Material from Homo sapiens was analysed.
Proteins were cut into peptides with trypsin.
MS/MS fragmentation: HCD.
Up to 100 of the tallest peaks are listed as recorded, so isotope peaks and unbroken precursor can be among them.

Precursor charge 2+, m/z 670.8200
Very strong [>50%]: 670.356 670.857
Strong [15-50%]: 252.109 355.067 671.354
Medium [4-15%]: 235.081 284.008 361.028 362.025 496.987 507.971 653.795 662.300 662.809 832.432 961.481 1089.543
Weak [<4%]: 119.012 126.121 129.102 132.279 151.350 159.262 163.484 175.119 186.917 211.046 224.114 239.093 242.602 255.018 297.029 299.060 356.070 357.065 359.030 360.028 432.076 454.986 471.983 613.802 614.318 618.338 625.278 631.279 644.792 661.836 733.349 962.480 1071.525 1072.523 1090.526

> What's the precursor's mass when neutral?
1339.625 Da, which is the difference m/z − 1.00728 multiplied by 2.

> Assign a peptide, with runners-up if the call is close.
NHQEVDMNVVR (99%)

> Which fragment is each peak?
y1+ at 175.12, a2+ at 224.11, b2-NH3+ at 235.08, b2+ at 252.11, y10++ at 613.80, y5+ at 618.34, precursor-NH3++ at 662.30, y7+ at 832.43, y8+ at 961.48, y8+ isotope at 962.48, y9-H2O+ at 1071.53, y9-NH3+ at 1072.52, y9+ at 1089.54

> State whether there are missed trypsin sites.
There are none.

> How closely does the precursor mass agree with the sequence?
Since the calculated m/z is 670.8224, the error works out to -3.6 ppm.